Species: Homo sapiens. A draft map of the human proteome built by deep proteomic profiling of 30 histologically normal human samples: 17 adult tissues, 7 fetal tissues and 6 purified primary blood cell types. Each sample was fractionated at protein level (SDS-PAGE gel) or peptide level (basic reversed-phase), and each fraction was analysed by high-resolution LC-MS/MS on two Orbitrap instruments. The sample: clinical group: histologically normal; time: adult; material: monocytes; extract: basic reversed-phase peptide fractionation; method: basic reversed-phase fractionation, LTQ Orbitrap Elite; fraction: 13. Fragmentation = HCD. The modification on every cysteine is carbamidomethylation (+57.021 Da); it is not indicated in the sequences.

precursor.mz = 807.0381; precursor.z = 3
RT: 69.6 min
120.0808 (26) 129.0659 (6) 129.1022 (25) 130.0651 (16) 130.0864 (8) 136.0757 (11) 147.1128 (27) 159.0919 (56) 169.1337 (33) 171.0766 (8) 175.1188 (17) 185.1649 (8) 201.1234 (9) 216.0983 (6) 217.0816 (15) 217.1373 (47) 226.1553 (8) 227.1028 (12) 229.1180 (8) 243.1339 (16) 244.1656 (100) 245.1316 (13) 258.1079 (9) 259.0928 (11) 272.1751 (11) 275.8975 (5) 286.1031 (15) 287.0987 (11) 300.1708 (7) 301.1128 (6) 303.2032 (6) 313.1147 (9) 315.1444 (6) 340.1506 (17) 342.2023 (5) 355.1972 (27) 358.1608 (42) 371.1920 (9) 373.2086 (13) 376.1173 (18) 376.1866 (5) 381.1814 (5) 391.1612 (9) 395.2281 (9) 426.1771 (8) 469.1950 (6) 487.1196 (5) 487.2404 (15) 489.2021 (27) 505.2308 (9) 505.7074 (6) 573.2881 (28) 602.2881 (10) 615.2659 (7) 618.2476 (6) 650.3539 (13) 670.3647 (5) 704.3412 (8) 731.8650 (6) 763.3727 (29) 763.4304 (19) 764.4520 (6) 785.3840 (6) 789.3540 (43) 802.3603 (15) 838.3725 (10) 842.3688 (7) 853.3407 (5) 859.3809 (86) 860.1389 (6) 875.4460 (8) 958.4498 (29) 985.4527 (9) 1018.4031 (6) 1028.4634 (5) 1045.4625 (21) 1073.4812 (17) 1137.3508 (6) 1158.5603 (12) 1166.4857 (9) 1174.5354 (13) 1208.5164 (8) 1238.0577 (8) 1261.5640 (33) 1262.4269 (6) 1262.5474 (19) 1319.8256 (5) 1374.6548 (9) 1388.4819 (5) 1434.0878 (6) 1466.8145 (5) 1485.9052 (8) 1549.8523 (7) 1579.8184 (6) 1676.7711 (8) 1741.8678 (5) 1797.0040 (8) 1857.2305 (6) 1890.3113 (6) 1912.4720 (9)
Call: LMEDIEQWLSTDVGNDAEEPK
Probability: 0.99
Runners-up: -
Molecular formula: C103H159N25O40S
Monoisotopic mass: 2418.0897 Da
Precursor error: +1.2 ppm
Share of listed intensity explained: 59%
Bonds covered: 14 of 20
Source protein: Target of Myb1 membrane trafficking protein (TOM1, O60784)
Position in protein: 416-436
Protein's organism: Homo sapiens
Precursor neutral mass: 2418.092 Da
Order not fixed by the main ion series: L1-M2, E3-D4, E6-Q7, V13-G14, N15-D16, A17-E18
Identified fragments: 129.1022 = y1-H2O; 130.0864 = y1-NH3; 147.1128 = y1; 159.0919 = imm W; 201.1234 = int. LS; 217.0816 = int. TD; 217.1373 = a2; 226.1553 = y2-H2O; 227.1028 = int. EP; 229.1180 = int. DI; 243.1339 = int. IE; 244.1656 = y2; 245.1316 = b2; 258.1079 = int. EQ; 259.0928 = int. EE; 272.1751 = int. WL-CO; 287.0987 = int. GND; 300.1708 = int. WL; 301.1128 = int. NDA; 315.1444 = int. QW; 340.1506 = int. EDI-H2O; 355.1972 = y3-H2O; 358.1608 = int. EDI; 371.1920 = int. IEQ; 373.2086 = y3; 376.1173 = int. MED; 489.2021 = b4; 573.2881 = y5; 602.2881 = b5; 802.3603 = y7; 842.3688 = b7-NH3; 859.3809 = b7; 958.4498 = y9; 1045.4625 = b8; 1073.4812 = y10; 1158.5603 = b9; 1174.5354 = y11; 1261.5640 = y12; 1374.6548 = y13